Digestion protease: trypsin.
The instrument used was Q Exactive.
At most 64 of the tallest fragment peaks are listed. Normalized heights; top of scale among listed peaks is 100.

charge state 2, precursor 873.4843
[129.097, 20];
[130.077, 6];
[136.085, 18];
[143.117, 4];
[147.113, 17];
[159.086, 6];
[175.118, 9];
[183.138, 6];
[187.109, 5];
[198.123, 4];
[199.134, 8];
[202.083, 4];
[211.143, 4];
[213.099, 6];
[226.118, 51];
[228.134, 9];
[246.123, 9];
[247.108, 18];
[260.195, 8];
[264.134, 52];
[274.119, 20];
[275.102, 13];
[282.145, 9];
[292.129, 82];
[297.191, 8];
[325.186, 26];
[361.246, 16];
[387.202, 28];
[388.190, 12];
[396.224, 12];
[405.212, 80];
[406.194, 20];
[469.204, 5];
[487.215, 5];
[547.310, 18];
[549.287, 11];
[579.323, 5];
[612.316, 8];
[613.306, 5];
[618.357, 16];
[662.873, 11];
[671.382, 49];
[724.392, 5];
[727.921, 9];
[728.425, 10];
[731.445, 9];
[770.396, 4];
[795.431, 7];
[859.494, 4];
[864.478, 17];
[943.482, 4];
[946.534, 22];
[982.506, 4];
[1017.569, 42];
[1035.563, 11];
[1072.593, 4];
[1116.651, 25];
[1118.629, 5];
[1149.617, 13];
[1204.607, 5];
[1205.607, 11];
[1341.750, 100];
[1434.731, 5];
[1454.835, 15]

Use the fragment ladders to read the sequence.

The 2+ precursor ion, m/z 873.4843, has neutral mass 1744.954 Da.

y ions read from the C-terminal end; the starting point is water plus a proton (19.018):
y1 147.113: +128.095 = K
y2 260.195: +113.082 = L/I
y3 361.246: +101.051 = T
y5 618.357: +257.111 = a mass that would fit A + W, or E + Q
y6 731.445: +113.088 = L/I
y7 859.494: +128.049 = Q
y8 946.534: +87.040 = S
y9 1017.569: +71.035 = A
y10 1116.651: +99.082 = V
y12 1341.750: +225.099 = a mass that would fit P + Q
y13 1454.835: +113.085 = L/I
Gap from the last y ion to MH+: 291.13 = a mass that would fit Q + Y

From a start of one proton (1.007), the b ions read from the N-terminal end:
b2 292.129: +291.122 = a mass that would fit Q + Y
b3 405.212: +113.083 = L/I

Result: {291.122}L{225.099}VASQL{257.111}TLK, incomplete where a mass is shown. Any L could be I.

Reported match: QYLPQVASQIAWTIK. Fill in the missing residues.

291.122: QY, 291.122 by calculation
225.099: PQ, 225.111 by calculation
257.111: AW, 257.116 by calculation
Peptide mass: 1744.951 Da (calculated).

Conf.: firm
Ions assigned: [(1341.750, "y12"), (292.129, "b2"), (405.212, "b3"), (264.134, "a2"), (226.118, "PQ internal"), (671.382, "y12++"), (1017.569, "y9"), (387.202, "b3-H2O"), (325.186, "PQV internal"), (1116.651, "y10"), (946.534, "y8"), (274.119, "b2-H2O"), (864.478, "precursor-H2O++"), (147.113, "y1"), (618.357, "y5"), (361.246, "y3"), (1454.835, "y13"), (275.102, "b2-NH3"), (388.190, "b3-NH3"), (396.224, "PQVA internal"), (662.873, "y12-NH3++"), (728.425, "y13++ isotope"), (727.921, "y13++"), (731.445, "y6"), (228.134, "QV internal"), (260.195, "y2"), (612.316, "b5-H2O"), (198.123, "PQ-CO internal"), (211.143, "LP internal"), (859.494, "y7")]